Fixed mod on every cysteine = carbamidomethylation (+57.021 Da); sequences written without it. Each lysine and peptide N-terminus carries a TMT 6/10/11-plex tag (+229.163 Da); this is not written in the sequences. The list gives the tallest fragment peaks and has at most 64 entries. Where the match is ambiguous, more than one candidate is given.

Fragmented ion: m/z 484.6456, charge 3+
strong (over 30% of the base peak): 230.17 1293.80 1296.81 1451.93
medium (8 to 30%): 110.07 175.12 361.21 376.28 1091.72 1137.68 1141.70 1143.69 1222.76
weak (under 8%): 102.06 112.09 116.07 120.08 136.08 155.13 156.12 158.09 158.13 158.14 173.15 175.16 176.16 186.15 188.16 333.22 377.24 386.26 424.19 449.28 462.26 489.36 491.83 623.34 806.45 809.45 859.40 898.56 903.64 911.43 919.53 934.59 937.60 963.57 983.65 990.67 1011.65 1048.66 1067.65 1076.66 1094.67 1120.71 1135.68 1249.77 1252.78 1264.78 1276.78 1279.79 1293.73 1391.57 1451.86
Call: MTSGKIK [high, 90%]
PTMs: only the fixed ones
Monoisotopic mass: 1450.9150 Da
Intensity explained: 38%
Measured neutral mass: 1450.915 Da
Stretches of unproven order: G4-K5
Fragment assignments: y1+ = 376.28, y2+ = 489.36, y4+ = 903.64, y5+ = 990.67, y6+ = 1091.72, b1+ = 361.21, b2+ = 462.26, b5+ = 963.57, b6+ = 1076.66, a1+ = 333.22, a6+ = 1048.66, prec+ = 1451.93, whole tag = 230.17

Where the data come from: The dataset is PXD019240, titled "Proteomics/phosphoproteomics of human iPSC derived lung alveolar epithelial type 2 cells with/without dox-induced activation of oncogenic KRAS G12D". The sample comes from Homo sapiens. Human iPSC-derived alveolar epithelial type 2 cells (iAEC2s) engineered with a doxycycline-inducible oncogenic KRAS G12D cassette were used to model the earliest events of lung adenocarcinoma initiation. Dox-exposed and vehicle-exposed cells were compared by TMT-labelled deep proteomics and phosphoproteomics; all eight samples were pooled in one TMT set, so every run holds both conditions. enzyme=trypsin. Data acquired on Q Exactive HF-X. Fragments with a clear isotope pattern were recalculated as singly charged ions.